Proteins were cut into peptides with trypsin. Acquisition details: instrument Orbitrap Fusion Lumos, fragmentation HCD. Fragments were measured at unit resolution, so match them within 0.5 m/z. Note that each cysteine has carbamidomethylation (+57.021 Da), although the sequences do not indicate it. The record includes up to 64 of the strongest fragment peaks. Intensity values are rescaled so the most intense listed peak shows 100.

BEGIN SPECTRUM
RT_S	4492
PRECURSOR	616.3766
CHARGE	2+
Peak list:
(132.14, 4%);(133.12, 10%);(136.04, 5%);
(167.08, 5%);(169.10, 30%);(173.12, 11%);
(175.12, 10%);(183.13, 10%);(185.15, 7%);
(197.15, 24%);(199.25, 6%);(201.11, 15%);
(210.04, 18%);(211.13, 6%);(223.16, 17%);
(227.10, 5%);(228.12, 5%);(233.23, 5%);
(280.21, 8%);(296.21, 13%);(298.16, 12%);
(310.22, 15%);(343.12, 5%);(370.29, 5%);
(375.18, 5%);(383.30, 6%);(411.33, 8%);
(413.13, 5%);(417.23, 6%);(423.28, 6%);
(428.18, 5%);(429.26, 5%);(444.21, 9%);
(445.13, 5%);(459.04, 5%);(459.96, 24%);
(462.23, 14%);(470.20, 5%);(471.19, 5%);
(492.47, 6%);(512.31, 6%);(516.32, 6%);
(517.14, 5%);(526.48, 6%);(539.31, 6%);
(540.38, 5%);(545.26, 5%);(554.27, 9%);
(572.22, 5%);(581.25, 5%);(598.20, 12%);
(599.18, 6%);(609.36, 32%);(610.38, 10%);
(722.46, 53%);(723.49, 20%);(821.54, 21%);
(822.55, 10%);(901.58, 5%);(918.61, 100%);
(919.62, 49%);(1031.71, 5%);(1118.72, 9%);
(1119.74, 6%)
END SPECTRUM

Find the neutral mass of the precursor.
Evaluating 2 × (m/z − 1.00728) gives 1230.739 Da.

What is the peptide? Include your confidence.
1) LSLPVLFSLSR (99%)

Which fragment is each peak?
a2 173.12, y1 175.12, b2-18 183.13, b2 201.11, b3-18 296.21, y3 375.18, a4 383.30, b4 411.33, y4-18 444.21, y8^2 459.96, y4 462.23, b5-18 492.47, y9^2 516.32, y5 609.36, y5 M+1 610.38, y6 722.46, y6 M+1 723.49, y7 821.54, y7 M+1 822.55, y8-17 901.58, y8 918.61, y8 M+1 919.62, y9 1031.71, y10 1118.72, y10 M+1 1119.74

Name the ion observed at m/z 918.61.
The peak at m/z 918.61 is the ion y8, which here means the last 8 residues (PVLFSLSR), charge 1+.

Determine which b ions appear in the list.
b2 and b4.